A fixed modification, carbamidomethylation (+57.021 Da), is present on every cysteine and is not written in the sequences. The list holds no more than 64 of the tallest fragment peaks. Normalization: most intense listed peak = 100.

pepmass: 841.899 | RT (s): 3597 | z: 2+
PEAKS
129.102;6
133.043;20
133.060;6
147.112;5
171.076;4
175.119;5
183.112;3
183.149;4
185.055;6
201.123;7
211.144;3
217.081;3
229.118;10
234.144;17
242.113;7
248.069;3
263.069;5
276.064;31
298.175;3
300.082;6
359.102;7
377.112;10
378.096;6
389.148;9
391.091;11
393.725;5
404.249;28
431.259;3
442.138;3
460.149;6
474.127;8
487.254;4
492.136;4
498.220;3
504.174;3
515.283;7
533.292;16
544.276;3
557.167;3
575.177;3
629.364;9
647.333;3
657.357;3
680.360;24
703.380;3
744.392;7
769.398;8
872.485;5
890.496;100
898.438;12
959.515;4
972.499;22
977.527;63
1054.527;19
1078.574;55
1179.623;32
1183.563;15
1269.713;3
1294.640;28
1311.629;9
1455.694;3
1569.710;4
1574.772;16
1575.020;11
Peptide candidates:
1. IDCDTTSPLFEGLSK, almost certain
Chemical formula: C72H115N17O27S
Theoretical neutral mass: 1681.7869 Da
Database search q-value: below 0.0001
Observed mass: 1681.783 Da
Residues whose order the peaks leave open: P8-L9, G12-L13
Peak identities: y1+ = 147.11; y2+ = 234.14; y4+ = 404.25; y5+ = 533.29; y6+ = 680.36; y8+ = 890.50; y9+ = 977.53; y10+ = 1078.57; y11+ = 1179.62; y12+ = 1294.64; y14+ = 1569.71; b2+ = 229.12; b3+ = 389.15; b4+ = 504.17; y1-H2O+ = 129.10; y5-H2O+ = 515.28; y8-H2O+ = 872.49; y9-H2O+ = 959.52; a2+ = 201.12; internal-PL-CO = 183.15; internal-PL = 211.14; internal-DT = 217.08; internal-DC-CO = 248.07; internal-DC = 276.06; internal-SPL = 298.18; internal-CDT-H2O = 359.10; internal-CDT = 377.11; internal-DCD = 391.09; internal-PLFE = 487.25; internal-DCDT = 492.14; internal-PLFEG = 544.28; internal-PLFEGL = 657.36; imm(C(cam)) = 133.04
Further peaks fit a co-eluting peptide: TSALQEGVEAQTFFR [z=2] - y1+ = 175.12; y6+ = 769.40; y7+ = 898.44; y9+ = 1054.53; y11+ = 1311.63

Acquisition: Material from Schistosoma mansoni was analysed. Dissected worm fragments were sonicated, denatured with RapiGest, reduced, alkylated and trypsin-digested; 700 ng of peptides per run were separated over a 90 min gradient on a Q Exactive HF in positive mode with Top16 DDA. Sample details: material: esophageal fragment of adult worm; time: adult, 45 days after mouse infection. Cleavage enzyme: trypsin. Instrument for these spectra: Q Exactive HF.